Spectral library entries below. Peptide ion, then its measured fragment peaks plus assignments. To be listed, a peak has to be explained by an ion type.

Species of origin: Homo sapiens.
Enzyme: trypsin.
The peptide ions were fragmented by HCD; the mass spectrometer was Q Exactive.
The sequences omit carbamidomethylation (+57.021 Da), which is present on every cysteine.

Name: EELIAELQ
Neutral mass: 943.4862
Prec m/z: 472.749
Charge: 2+
Product m/z	abundance (%)	Ion
84.04	21	Imm-E-H2O
86.10	95	Imm-L/I
101.07	9	Imm-Q
102.05	15	a1
130.05	58	y1-NH3
147.08	100	y1
185.13	6	int(IA)
199.18	5	int(LI-CO)
201.09	13	int(AE)
227.17	4	int(LI)
231.10	5	a2
241.08	7	b2-H2O
243.13	11	y2-NH3
259.09	20	b2
260.16	22	y2
314.17	12	int(IAE)
354.16	12	b3-H2O
372.17	17	b3
427.25	5	int(ELIA)
443.21	6	y4-NH3
467.25	6	b4-H2O
485.26	4	b4
538.28	3	b5-H2O
556.30	4	b5
//
ID confidence: 99%

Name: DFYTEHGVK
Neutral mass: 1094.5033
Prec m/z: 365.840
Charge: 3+
Product m/z	abundance (%)	Ion
84.08	15	Imm-K-NH3
88.04	12	a1
110.07	12	Imm-H
120.08	57	Imm-F
129.10	17	y1-H2O
130.09	14	y1-NH3
136.07	100	Imm-Y
147.11	18	y1
195.09	4	int(HG)
220.63	4	y4^2
235.11	76	a2
245.09	4	b2-H2O
263.10	4	b2
294.15	4	int(HGV)
303.20	13	y3
335.68	13	y6^2
417.21	6	y7^2
425.18	5	int(TEHG)
440.26	14	y4
551.29	4	y5-H2O
569.30	12	y5
670.35	22	y6
//
ID confidence: 99%